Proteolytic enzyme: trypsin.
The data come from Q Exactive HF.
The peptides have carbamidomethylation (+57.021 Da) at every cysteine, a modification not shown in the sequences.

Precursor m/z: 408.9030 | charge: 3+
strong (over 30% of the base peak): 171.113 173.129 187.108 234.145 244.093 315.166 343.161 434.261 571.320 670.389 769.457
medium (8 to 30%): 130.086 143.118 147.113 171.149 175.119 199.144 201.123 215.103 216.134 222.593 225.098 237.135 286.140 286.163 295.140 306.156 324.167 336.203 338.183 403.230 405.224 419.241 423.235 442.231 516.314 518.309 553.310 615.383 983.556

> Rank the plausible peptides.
{"LGADVVVHSISK": 0.99}

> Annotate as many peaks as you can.
130.086 = y1-NH3, 143.118 = a2, 147.113 = y1, 171.113 = b2, 171.149 = int VV-CO, 173.129 = int SI-CO, 187.108 = int DV-CO, 199.144 = int VV, 201.123 = int SI, 215.103 = int DV, 216.134 = y2-H2O, 225.098 = int HS, 234.145 = y2, 237.135 = int VH, 244.093 = int GAD, 286.140 = int ADV, 286.163 = y5(2+), 306.156 = int VHS-H2O, 324.167 = int VHS, 336.203 = int VVH, 338.183 = int HSI, 343.161 = int GADV, 403.230 = precursor-NH3(3+), 423.235 = int VVHS, 434.261 = y4, 553.310 = y5-H2O, 571.320 = y5, 670.389 = y6, 769.457 = y7, 983.556 = y9

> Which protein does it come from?
Methionine gamma-lyase (KK1_042316, A0A151R1T9), residues 226 to 237; the same sequence is also encoded elsewhere (other genes: 1).